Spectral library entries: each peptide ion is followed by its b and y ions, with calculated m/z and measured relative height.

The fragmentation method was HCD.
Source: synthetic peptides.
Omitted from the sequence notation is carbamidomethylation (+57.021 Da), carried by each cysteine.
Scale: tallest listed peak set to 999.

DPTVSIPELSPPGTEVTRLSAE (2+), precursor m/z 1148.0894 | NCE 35
<peaks>
> 148.060 38 [y1+]
> 213.087 211 [b2+]
> 219.098 38 [y2+]
> 314.135 845 [b3+]
> 413.203 307 [b4+]
> 500.235 692 [b5+]
> 575.315 58 [y5+]
> 580.301 58 [y11++]
> 613.319 230 [b6+]
> 628.828 615 [y12++]
> 676.362 77 [y6+]
> 775.431 135 [y7+]
> 793.407 38 [y15++]
> 839.415 58 [b8+]
> 841.933 96 [y16++]
> 904.473 96 [y8+]
> 1005.521 58 [y9+]
> 1062.543 135 [y10+]
> 1159.595 269 [y11+]
> 1256.648 999 [y12+]
> 1343.680 384 [y13+]
> 1456.764 135 [y14+]
> 1682.859 115 [y16+]
</peaks>

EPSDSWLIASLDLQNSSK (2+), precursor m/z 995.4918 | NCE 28
<peaks>
> 147.113 20 [y1+]
> 227.103 10 [b2+]
> 234.145 40 [y2+]
> 321.177 60 [y3+]
> 429.162 30 [b4+]
> 435.220 120 [y4+]
> 516.194 50 [b5+]
> 563.278 110 [y5+]
> 676.362 140 [y6+]
> 702.273 90 [b6+]
> 781.415 10 [y14++]
> 791.389 210 [y7+]
> 815.357 180 [b7+]
> 904.473 170 [y8+]
> 928.441 130 [b8+]
> 930.971 30 [y17++]
> 991.505 519 [y9+]
> 999.478 60 [b9+]
> 1062.543 999 [y10+]
> 1175.627 619 [y11+]
> 1288.711 290 [y12+]
> 1314.621 10 [b12+]
> 1474.790 50 [y13+]
> 1561.822 20 [y14+]
</peaks>

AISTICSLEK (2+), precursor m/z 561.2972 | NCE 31
<peaks>
> 147.113 40 [y1+]
> 185.128 280 [b2+]
> 272.160 40 [b3+]
> 276.155 40 [y2+]
> 375.197 30 [y6++]
> 389.239 40 [y3+]
> 476.271 90 [y4+]
> 636.302 260 [y5+]
> 749.386 210 [y6+]
> 850.434 170 [y7+]
> 937.466 999 [y8+]
</peaks>

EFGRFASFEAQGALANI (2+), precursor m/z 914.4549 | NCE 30
<peaks>
> 246.145 511 [y2+]
> 317.182 189 [y3+]
> 430.266 89 [y4+]
> 490.241 89 [b4+]
> 536.248 122 [b9++]
> 571.767 155 [b10++]
> 635.796 211 [b11++]
> 664.307 999 [b12++]
> 699.826 389 [b13++]
> 708.346 311 [b6+]
> 795.378 266 [b7+]
> 942.447 355 [b8+]
> 1071.489 444 [b9+]
> 1142.526 422 [b10+]
> 1270.585 566 [b11+]
> 1327.607 233 [b12+]
> 1398.644 588 [b13+]
> 1511.728 200 [b14+]
> 1582.765 266 [b15+]
</peaks>

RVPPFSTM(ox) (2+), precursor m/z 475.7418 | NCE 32
<peaks>
> 166.053 999 [y1+]
> 225.645 20 [b4++]
> 267.101 340 [y2+]
> 299.179 20 [b5++]
> 342.695 30 [b6++]
> 353.230 190 [b3+]
> 354.133 60 [y3+]
> 450.282 30 [b4+]
> 501.201 20 [y4+]
> 597.351 480 [b5+]
> 598.254 60 [y5+]
> 684.383 290 [b6+]
> 785.430 170 [b7+]
</peaks>

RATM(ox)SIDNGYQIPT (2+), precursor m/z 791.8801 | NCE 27
<peaks>
> 217.118 999 [y2+]
> 330.202 60 [y3+]
> 476.229 20 [b4+]
> 481.722 110 [b9++]
> 563.261 80 [b5+]
> 627.283 90 [b11++]
> 676.345 70 [b6+]
> 683.825 80 [b12++]
> 791.372 100 [b7+]
> 792.389 40 [y7+]
> 905.415 30 [b8+]
> 962.436 130 [b9+]
> 1125.499 100 [b10+]
> 1253.558 200 [b11+]
> 1254.567 90 [y11+]
> 1366.642 370 [b12+]
</peaks>

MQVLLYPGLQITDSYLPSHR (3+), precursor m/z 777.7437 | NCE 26
<peaks>
> 175.119 80 [y1+]
> 260.106 490 [b2+]
> 359.175 240 [b3+]
> 472.259 100 [b4+]
> 496.263 270 [y4+]
> 585.343 70 [b5+]
> 609.347 60 [y5+]
> 748.406 60 [b6+]
> 772.410 50 [y6+]
> 792.412 999 [y14++]
> 859.442 80 [y7+]
> 873.944 480 [y15++]
> 930.486 250 [y16++]
> 974.469 70 [y8+]
> 987.028 170 [y17++]
> 1036.562 150 [y18++]
> 1075.517 180 [y9+]
> 1188.601 70 [y10+]
> 1316.659 60 [y11+]
> 1583.818 120 [y14+]
</peaks>

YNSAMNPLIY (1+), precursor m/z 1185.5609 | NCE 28
<peaks>
> 278.114 170 [b2+]
> 295.165 350 [y2+]
> 436.183 270 [b4+]
> 505.302 999 [y4+]
> 567.223 250 [b5+]
> 619.345 200 [y5+]
> 681.266 619 [b6+]
> 778.319 180 [b7+]
> 891.403 729 [b8+]
> 1004.487 749 [b9+]
</peaks>

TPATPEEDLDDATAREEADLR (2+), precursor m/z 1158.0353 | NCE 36
<peaks>
> 175.119 180 [y1+]
> 199.108 80 [b2+]
> 270.145 110 [b3+]
> 288.203 999 [y2+]
> 371.193 50 [b4+]
> 403.230 10 [y3+]
> 474.267 40 [y4+]
> 566.291 60 [y10++]
> 603.310 40 [y5+]
> 623.805 60 [y11++]
> 732.352 20 [y6+]
> 737.860 80 [y13++]
> 795.374 20 [y14++]
> 841.357 20 [b8+]
> 859.895 10 [y15++]
> 924.416 10 [y16++]
> 972.943 50 [y17++]
> 1023.467 20 [y18++]
> 1058.985 30 [y19++]
> 1069.468 10 [b10+]
> 1131.575 50 [y10+]
> 1246.602 30 [y11+]
</peaks>

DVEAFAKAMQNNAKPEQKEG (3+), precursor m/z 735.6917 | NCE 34
<peaks>
> 205.082 40 [y2+]
> 215.103 999 [b2+]
> 333.177 270 [y3+]
> 344.145 659 [b3+]
> 415.182 360 [b4+]
> 461.235 140 [y4+]
> 562.251 90 [b5+]
> 687.331 789 [y6+]
> 722.846 60 [y13++]
> 786.894 190 [y14++]
> 815.426 140 [y7+]
> 822.412 140 [y15++]
> 832.420 110 [b8+]
> 886.463 110 [y8+]
> 895.946 110 [y16++]
> 931.465 100 [y17++]
> 963.460 70 [b9+]
> 995.986 150 [y18++]
> 1000.506 80 [y9+]
> 1114.549 70 [y10+]
> 1373.648 50 [y12+]
</peaks>

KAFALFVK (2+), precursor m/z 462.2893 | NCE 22
<peaks>
> 147.113 240 [y1+]
> 200.139 110 [b2+]
> 246.181 80 [y2+]
> 339.702 20 [b6++]
> 347.208 20 [b3+]
> 362.723 20 [y6++]
> 393.250 60 [y3+]
> 506.334 50 [y4+]
> 531.329 70 [b5+]
> 577.371 100 [y5+]
> 678.397 170 [b6+]
> 724.439 619 [y6+]
> 777.466 250 [b7+]
> 795.476 999 [y7+]
</peaks>

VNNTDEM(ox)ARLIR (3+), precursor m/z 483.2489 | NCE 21
<peaks>
> 214.119 200 [b2+]
> 328.162 30 [b3+]
> 388.234 10 [y6++]
> 429.209 20 [b4+]
> 452.755 70 [y7++]
> 510.269 150 [y8++]
> 560.793 250 [y9++]
> 617.814 999 [y10++]
> 674.836 629 [y11++]
</peaks>